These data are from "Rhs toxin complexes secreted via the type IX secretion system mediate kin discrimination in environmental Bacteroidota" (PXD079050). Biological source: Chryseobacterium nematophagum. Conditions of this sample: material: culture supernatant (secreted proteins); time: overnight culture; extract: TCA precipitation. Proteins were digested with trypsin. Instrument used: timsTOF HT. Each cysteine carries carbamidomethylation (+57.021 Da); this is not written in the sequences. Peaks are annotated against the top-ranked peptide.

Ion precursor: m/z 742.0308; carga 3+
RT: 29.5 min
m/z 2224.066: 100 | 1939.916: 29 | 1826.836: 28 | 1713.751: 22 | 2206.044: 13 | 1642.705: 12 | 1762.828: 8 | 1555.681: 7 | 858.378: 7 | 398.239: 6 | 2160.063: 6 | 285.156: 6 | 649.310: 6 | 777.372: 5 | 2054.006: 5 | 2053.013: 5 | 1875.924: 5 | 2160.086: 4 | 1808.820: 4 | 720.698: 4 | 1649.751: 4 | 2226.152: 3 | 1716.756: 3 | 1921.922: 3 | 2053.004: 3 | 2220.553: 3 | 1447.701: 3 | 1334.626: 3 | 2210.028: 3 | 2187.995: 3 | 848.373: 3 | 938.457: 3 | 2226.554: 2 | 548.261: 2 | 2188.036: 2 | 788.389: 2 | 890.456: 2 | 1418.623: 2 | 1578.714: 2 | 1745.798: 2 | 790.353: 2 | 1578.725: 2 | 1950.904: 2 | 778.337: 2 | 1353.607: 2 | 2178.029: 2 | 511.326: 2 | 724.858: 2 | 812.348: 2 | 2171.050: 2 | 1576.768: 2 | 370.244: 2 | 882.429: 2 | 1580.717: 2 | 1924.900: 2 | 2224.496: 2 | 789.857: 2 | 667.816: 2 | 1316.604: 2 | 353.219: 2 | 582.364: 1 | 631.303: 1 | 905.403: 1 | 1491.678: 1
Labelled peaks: y4 = 548.261, y5 +T = 649.310, y6 +Q = 777.372, y7 +L = 890.456, y11 = 1418.623, y12 +H = 1555.681, y12^2+ = 778.337, y13 +S = 1642.705, y14 +A = 1713.751, y15 +L = 1826.836, y16 +L = 1939.916, y17 +I = 2053.004, b3 +GNI = 285.156, b4 +L = 398.239, b5 +L = 511.326, b6 +A = 582.364, b12 = 1334.626, b12^2+ = 667.816, b13 +L = 1447.701, b14^2+ +Q = 788.389, y5-18 = 631.303, y12-64 = 1491.678, y13-64 = 1578.714, y14-64 = 1649.751, y14-18^2+ = 848.373, y15-64 = 1762.828, y15-18 = 1808.820, y15-17^2+ = 905.403, y16-64 = 1875.924, y16-18 = 1921.922, b12-18 = 1316.604, a4 = 370.244, precursor-64^3+ = 720.698, precursor = 2224.066, y17 isotope = 2054.006
Possible identities: {"GNILLASHDHEM(ox)LQTVCNR": 0.99}
Modified residues: oxidation on M12
Calculated monoisotopic mass: 2223.0525 Da
Mass error: +8.1 ppm
Matched intensity: 77%
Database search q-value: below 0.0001
From protein: Probable ATP-binding protein YbiT (D1631_01175, A0A3M7LGC0)
Position in protein: 488-506
Organism: Chryseobacterium nematophagum
Measured neutral mass: 2223.071 Da
Order taken from the database: G1-N2, D9-M12, V16-R19